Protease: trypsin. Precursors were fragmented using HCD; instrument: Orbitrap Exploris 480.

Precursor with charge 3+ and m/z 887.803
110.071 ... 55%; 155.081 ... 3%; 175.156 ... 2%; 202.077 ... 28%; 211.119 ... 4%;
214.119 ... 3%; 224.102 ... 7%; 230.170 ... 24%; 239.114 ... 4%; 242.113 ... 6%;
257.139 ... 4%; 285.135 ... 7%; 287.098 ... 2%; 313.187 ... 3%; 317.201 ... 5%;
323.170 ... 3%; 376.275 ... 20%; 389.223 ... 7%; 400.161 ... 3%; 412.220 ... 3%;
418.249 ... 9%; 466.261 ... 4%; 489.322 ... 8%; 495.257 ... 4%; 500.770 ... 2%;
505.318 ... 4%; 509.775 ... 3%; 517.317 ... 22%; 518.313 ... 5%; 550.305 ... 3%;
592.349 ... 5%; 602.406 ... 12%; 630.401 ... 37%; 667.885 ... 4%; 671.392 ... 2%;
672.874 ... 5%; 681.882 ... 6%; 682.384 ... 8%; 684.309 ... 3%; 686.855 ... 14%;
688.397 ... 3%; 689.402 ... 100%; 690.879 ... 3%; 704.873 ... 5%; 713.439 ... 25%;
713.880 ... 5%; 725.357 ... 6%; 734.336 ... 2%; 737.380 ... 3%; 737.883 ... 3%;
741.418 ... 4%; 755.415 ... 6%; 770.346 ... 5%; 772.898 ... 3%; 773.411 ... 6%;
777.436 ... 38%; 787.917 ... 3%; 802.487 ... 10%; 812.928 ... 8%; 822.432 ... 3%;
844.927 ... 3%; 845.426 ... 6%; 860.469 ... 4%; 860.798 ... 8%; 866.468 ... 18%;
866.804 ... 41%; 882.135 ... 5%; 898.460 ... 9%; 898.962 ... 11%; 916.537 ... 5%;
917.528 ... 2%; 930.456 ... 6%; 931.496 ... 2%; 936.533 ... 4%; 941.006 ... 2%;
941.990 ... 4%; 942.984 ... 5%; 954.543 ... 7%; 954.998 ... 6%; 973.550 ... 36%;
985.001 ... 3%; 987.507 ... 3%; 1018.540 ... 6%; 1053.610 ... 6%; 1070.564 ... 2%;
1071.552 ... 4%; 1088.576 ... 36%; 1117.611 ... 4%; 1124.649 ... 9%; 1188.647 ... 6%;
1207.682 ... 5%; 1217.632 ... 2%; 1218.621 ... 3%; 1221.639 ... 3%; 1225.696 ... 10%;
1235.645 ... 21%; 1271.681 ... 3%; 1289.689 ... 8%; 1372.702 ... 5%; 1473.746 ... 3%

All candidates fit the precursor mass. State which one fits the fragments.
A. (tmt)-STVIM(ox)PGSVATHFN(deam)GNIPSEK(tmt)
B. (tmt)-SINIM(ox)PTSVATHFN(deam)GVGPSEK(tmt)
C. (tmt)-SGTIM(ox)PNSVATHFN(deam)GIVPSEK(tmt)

Answer: A, (tmt)-STVIM(ox)PGSVATHFN(deam)GNIPSEK(tmt).

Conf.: 0.99
Fragment matches:
immonium H: 110.071
internal-PG: 155.081
internal-TH-CO: 211.119
internal-PGS-H2O: 224.102
cleaved tag: 230.170
internal-TH: 239.114
internal-PGS: 242.113
internal-HF-CO: 257.139
internal-HF: 285.135
internal-N(deam)GN: 287.098
b1: 317.201
y1: 376.275
internal-HFN(deam): 400.161
internal-NIPS: 412.220
b2: 418.249
a3: 489.322
y2: 505.318
b3: 517.317
y3: 592.349
a4: 602.406
b4: 630.401
y4-H2O: 671.392
y10++: 686.855
y4: 689.402
b12-H2O++: 704.873
b5-CH4SO: 713.439
b12++: 713.880
y11++: 737.380
y11++ isotope: 737.883
y12++: 772.898
b5: 777.436
y5: 802.487
y13++: 822.432
b14++: 844.927
b14++ isotope: 845.426
precursor-CH4SO+++: 866.468
precursor-CH4SO+++ isotope: 866.804
y6: 916.537
b16++: 930.456
y16++: 942.984
b8-CH4SO: 954.543
y7: 973.550
b8: 1018.540
b9-CH4SO: 1053.610
y8-H2O: 1070.564
y8-NH3: 1071.552
y8: 1088.576
b9: 1117.611
b10-CH4SO: 1124.649
b10: 1188.647
y9-H2O: 1217.632
y9-NH3: 1218.621
b11-CH4SO: 1225.696
y9: 1235.645
b11-H2O: 1271.681
b11: 1289.689
y10: 1372.702
y11: 1473.746